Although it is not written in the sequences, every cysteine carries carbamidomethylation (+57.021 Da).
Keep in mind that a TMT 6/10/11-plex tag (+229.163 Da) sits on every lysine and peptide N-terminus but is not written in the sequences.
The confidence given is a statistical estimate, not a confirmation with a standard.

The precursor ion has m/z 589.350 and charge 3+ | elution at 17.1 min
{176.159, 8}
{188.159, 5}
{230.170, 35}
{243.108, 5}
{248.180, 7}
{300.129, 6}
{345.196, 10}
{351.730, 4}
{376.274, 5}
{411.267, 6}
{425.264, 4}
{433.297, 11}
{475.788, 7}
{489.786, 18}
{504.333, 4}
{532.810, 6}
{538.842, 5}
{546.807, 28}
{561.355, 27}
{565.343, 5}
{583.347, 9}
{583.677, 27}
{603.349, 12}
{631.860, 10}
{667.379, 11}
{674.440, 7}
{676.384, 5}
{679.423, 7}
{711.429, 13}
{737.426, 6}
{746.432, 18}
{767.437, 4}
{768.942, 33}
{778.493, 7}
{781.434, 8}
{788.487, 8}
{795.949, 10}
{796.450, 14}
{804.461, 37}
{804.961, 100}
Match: not identified
Measured neutral mass: 1765.028 Da

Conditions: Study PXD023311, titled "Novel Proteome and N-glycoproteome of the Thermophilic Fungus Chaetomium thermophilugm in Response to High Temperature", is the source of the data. Sample from Thermochaetoides thermophila. Sample details: strain: CGMCC 3.17990; material: mycelium; medium: CCM medium; time: 3 days growth; temperature: 30, 50 and 55 °C mixed in one TMT set; fraction: 7. Protease: trypsin. Instrument used: Q Exactive Plus. Fragmentation used: HCD.